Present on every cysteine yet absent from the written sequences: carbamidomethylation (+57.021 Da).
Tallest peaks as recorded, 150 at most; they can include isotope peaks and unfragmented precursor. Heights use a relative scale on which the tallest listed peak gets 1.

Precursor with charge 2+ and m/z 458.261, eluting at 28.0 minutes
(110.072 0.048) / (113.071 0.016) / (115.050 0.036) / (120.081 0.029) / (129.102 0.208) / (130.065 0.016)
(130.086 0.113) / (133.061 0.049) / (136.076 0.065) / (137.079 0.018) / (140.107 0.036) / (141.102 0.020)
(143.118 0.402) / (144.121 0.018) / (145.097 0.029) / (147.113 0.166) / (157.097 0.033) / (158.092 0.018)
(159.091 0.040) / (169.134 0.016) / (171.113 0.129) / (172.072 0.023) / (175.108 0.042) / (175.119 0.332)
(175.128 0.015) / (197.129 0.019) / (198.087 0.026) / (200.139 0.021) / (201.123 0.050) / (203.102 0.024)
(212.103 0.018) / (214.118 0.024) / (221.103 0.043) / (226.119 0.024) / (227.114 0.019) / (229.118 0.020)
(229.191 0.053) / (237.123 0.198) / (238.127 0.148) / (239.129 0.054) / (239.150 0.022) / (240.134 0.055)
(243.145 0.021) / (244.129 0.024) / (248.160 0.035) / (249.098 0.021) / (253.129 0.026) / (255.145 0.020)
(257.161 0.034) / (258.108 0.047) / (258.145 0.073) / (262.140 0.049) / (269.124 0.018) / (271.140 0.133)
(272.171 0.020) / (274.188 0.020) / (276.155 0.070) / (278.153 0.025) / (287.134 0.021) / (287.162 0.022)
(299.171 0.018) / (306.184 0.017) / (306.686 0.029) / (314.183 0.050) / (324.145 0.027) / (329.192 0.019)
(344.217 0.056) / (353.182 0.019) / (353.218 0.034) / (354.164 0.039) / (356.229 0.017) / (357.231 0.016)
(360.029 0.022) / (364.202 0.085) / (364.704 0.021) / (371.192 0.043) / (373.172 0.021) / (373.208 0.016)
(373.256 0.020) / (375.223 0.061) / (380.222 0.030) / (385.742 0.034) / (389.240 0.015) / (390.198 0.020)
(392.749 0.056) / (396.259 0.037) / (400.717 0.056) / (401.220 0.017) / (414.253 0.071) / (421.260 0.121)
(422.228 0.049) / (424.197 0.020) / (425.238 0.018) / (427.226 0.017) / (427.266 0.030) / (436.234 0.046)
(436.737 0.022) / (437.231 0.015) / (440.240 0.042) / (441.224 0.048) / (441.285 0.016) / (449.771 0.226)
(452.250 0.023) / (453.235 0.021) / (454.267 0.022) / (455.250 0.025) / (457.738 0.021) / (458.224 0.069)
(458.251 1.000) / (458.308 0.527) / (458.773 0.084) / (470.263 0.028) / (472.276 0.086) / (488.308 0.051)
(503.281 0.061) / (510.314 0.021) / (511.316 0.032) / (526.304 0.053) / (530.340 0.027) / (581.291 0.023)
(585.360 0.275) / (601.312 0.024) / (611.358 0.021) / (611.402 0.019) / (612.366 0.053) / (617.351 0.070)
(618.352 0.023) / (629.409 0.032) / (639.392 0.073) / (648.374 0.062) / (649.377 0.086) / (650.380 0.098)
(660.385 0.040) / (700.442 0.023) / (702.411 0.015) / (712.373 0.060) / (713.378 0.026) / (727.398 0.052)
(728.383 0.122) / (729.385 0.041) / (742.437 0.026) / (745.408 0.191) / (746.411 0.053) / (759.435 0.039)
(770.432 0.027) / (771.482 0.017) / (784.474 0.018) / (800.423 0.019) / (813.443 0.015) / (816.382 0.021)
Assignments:
m/z 147.11: y1 +K
m/z 276.16: y2 +E
m/z 375.22: y3 +V
m/z 488.31: y4 +L
m/z 617.35: y5 +E
m/z 745.41: y6 +Q
m/z 373.21: y6++
m/z 171.11: b2 +AV
m/z 299.17: b3 +Q
m/z 129.10: y1-H2O
m/z 130.09: y1-NH3
m/z 258.15: y2-H2O
m/z 727.40: y6-H2O
m/z 728.38: y6-NH3
m/z 364.20: y6-H2O++
m/z 143.12: a2
m/z 353.18: internal-QEL-H2O
m/z 371.19: internal-QEL
m/z 470.26: internal-VQEL
m/z 144.12: a2 isotope
m/z 364.70: y6-H2O++ isotope
m/z 618.35: y5 isotope
m/z 729.39: y6-NH3 isotope
m/z 746.41: y6 isotope
Putative IDs: {"AVQELVEK": "firm"}
PTMs: none
Calculated monoisotopic mass: 914.5073 Da
Matched intensity: 23%

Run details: Origin (species): Phaffia rhodozyma. Conditions of this sample: strain: CBS 6938; material: cells; time: 12 h culture; extract: K-ε-GG ubiquitin remnant peptide enrichment. Digestion of the proteins employed trypsin. MS/MS on Q Exactive HF-X, fragmentation by HCD.